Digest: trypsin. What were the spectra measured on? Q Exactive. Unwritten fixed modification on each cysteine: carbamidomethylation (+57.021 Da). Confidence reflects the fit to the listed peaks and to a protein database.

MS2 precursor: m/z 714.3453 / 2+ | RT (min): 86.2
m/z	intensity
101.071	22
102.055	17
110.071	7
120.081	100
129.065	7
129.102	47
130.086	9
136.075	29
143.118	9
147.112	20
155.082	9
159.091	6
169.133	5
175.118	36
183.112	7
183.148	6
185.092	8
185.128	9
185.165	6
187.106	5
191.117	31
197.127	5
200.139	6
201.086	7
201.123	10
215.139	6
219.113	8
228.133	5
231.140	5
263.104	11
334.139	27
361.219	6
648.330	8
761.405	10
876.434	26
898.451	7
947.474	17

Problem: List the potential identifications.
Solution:
1) AFDFADLASESVR [99%]

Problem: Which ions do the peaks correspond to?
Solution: 102.055 is imm. E, 120.081 is imm. F, 175.118 is y1, 185.128 is internal LA, 187.106 is internal SV, 191.117 is a2, 219.113 is b2, 263.104 is internal FD, 334.139 is b3, 361.219 is y3, 648.330 is y6, 761.405 is y7, 876.434 is y8, 947.474 is y9

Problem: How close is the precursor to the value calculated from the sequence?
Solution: With a calculated m/z of 714.3437, the error comes to +2.2 ppm.

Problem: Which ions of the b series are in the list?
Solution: b2 and b3.

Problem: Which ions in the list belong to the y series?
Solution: y1, y3, y6, y7, y8 and y9.